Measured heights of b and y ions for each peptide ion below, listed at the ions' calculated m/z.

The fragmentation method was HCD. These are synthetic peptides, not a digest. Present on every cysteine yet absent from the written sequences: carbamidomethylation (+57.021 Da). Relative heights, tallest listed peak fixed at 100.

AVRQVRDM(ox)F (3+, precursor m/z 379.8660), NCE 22
166.086 7 y1+
171.113 1 b2+
355.725 5 b6++
413.238 34 b7++
484.243 12 y7++
486.756 100 b8++
533.777 7 y8++
584.250 2 y4+

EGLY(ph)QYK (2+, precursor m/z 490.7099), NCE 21
147.113 44 y1+
187.071 7 b2+
300.155 2 b3+
310.176 58 y2+
397.678 95 y5++
426.189 19 y6++
438.235 49 y3+
671.244 1 b5+
681.264 100 y4+
794.348 12 y5+
834.307 2 b6+
851.370 7 y6+

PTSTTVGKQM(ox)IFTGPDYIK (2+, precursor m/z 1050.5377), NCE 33
147.113 48 y1+
199.108 41 b2+
260.197 23 y2+
286.140 20 b3+
387.187 30 b4+
423.260 48 y3+
488.235 34 b5+
587.304 23 b6+
635.340 48 y5+
664.831 11 y11++
692.361 100 y6+
772.420 25 b8+
793.409 86 y7+
806.924 11 y14++
839.411 14 b16++
900.479 23 b9+
940.477 82 y8+
1047.514 18 b10+
1053.562 20 y9+
1160.598 11 b11+
1200.597 14 y10+
1307.666 14 b12+
1408.714 14 b13+
1513.772 41 y13+
1612.840 11 y14+